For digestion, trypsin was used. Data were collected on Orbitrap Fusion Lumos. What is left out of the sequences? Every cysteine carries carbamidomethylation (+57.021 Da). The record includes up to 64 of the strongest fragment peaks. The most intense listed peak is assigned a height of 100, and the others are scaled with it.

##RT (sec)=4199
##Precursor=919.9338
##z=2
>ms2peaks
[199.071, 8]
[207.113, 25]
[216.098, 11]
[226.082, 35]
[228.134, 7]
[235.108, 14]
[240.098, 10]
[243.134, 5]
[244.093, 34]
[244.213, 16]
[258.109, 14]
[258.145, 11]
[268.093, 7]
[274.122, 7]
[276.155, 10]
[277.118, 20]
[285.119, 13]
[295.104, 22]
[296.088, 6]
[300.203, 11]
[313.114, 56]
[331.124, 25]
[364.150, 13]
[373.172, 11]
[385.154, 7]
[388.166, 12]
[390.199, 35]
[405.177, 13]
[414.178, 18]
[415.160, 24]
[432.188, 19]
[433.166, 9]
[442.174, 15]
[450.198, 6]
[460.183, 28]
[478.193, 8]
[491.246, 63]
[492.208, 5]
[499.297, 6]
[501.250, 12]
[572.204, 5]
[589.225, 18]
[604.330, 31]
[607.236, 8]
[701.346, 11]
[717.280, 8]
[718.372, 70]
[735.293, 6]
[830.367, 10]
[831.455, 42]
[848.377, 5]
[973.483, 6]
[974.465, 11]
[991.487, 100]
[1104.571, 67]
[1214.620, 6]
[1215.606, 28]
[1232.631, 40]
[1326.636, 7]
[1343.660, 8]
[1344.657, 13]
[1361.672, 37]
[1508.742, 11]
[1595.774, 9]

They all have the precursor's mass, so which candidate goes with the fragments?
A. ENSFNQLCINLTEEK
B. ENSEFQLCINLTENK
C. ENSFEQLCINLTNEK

Option C: ENSFEQLCINLTNEK.

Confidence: high, 99%
Explained peaks:
internal SF-CO: 207.11
a(2)+: 216.10
b(2)-H2O+: 226.08
internal IN: 228.13
internal SF: 235.11
internal EQ-H2O: 240.10
b(2)+: 244.09
internal EQ: 258.11
y(2)-H2O+: 258.15
internal LC: 274.12
y(2)+: 276.16
internal FE: 277.12
b(3)-H2O+: 313.11
b(3)+: 331.12
internal SFE: 364.15
y(3)-NH3+: 373.17
internal CIN: 388.17
y(3)+: 390.20
internal FEQ: 405.18
a(4)+: 450.20
b(4)-H2O+: 460.18
b(4)+: 478.19
y(4)+: 491.25
internal SFEQ: 492.21
internal LCIN: 501.25
b(5)-H2O+: 589.23
y(5)+: 604.33
b(5)+: 607.24
y(6)-NH3+: 701.35
b(6)-H2O+: 717.28
y(6)+: 718.37
b(6)+: 735.29
b(7)-H2O+: 830.37
y(7)+: 831.46
b(7)+: 848.38
y(8)-H2O+: 973.48
y(8)-NH3+: 974.47
y(8)+: 991.49
y(9)+: 1104.57
y(10)-H2O+: 1214.62
y(10)-NH3+: 1215.61
y(10)+: 1232.63
y(11)-H2O+: 1343.66
y(11)-NH3+: 1344.66
y(11)+: 1361.67
y(12)+: 1508.74
y(13)+: 1595.77